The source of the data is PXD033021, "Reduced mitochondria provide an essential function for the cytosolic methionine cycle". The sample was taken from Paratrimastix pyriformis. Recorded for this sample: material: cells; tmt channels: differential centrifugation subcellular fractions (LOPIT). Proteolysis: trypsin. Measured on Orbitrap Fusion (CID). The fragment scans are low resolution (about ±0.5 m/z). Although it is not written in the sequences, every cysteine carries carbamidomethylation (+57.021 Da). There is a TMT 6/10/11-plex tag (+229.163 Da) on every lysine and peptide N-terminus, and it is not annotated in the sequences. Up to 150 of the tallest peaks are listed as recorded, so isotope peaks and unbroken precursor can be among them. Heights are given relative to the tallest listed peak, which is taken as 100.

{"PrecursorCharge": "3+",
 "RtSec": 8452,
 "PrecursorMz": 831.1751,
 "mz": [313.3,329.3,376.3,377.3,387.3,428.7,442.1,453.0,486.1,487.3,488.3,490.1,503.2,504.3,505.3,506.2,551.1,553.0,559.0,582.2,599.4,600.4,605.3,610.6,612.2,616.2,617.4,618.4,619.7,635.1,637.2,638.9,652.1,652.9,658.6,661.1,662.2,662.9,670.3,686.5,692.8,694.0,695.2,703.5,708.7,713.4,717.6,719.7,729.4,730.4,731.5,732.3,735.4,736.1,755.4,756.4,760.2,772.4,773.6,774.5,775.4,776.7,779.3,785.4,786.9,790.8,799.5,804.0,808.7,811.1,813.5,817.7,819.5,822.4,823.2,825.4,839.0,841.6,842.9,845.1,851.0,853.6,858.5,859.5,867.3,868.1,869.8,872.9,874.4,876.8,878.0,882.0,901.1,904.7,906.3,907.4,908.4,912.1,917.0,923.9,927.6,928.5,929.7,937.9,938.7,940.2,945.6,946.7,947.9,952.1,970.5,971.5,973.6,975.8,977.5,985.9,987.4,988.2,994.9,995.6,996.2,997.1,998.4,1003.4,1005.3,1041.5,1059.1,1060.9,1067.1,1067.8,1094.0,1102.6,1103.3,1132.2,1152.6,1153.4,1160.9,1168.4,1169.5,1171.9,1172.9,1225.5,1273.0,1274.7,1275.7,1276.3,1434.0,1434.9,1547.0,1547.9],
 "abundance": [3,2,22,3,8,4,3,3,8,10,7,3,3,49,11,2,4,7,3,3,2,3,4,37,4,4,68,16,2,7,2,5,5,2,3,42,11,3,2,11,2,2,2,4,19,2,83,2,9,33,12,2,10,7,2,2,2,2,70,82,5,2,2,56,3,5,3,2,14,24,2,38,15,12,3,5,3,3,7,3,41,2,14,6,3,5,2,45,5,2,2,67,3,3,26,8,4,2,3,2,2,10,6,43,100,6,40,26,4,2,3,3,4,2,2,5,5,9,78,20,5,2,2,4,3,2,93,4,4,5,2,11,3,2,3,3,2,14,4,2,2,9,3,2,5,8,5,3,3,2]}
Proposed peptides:
1. KFAVAEDTLISQLIQK, 99%
PTMs: only the fixed ones
Chemical formula: C106[13C]12H198N23[15N]3O31
Calculated monoisotopic mass: 2490.5030 Da
Backbone bonds with an ion: 9 of 15
Protein match: FERM domain-containing protein (PAPYR_3103, A0ABQ8UT07)
Protein positions: 15-30
Residues whose order the peaks leave open: K1-D7
Peak identities: 376.3 [y1], 377.3 [y1+i], 487.3 [y2-NH3], 504.3 [y2], 505.3 [y2+i], 599.4 [y3-H2O], 600.4 [y3-NH3], 610.6 [b7(2+)], 617.4 [y3], 618.4 [y3+i], 661.1 [b8(2+)], 708.7 [b9-H2O(2+) or b9-NH3(2+)], 713.4 [y4-NH3], 717.6 [b9(2+)], 730.4 [y4], 731.5 [y4+i], 774.5 [b10(2+)], 808.7 [b11-H2O(2+)], 817.7 [b11(2+)], 858.5 [y5], 859.5 [y5+i], 882.0 [b12(2+)], 927.6 [y6-H2O], 928.5 [y6-NH3], 937.9 [b13(2+)], 945.6 [y6], 946.7 [y6+i], 994.9 [b14(2+)], 1059.1 [b15(2+)]